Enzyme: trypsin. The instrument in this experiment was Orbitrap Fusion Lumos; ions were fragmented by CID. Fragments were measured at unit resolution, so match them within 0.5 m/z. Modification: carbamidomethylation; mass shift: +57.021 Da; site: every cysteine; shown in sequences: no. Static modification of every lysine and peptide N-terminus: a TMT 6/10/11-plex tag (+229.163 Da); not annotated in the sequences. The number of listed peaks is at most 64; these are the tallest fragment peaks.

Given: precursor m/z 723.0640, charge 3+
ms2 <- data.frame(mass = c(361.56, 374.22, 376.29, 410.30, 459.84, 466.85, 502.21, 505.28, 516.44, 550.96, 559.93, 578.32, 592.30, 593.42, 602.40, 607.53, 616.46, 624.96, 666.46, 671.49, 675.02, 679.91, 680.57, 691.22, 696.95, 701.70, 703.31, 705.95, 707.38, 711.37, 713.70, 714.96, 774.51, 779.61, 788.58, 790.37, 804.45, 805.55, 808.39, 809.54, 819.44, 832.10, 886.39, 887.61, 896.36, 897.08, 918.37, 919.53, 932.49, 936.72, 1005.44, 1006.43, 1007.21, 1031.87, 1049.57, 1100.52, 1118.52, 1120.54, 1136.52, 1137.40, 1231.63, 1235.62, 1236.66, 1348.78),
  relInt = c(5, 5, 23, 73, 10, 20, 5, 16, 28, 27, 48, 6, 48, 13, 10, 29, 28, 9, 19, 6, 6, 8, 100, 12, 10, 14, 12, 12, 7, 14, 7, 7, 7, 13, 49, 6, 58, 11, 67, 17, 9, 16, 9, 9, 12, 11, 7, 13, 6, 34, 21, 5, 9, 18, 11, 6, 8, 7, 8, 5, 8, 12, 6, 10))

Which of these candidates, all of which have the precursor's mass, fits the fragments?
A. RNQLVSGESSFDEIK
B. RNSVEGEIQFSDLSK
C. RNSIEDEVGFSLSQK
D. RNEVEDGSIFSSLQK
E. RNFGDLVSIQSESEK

E.

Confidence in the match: almost certain
Peak identities: y1 376.29, b5^2 410.30, b6^2 466.85, y2 505.28, b7^2 or y7-H2O^2 516.44, b8-H2O^2 550.96, b8^2 559.93, y3 592.30, y3 isotope 593.42, b9-H2O^2 607.53, b9^2 616.46, b10-H2O^2 671.49, y10^2 675.02, b10^2 680.57, y4-H2O 703.31, b11-H2O^2 714.96, b12-H2O^2 779.61, b12^2 788.58, y5-H2O 790.37, y5 808.39, y5 isotope 809.54, b5 819.44, b13^2 832.10, b14-H2O^2 887.61, b14^2 896.36, y6-H2O 918.37, y6-NH3 919.53, b6 932.49, y6 936.72, y7 1049.57, b8-H2O 1100.52, b8 1118.52, y8 1136.52, y8 isotope 1137.40, b9 1231.63, y9 1235.62, y9 isotope 1236.66, y10 1348.78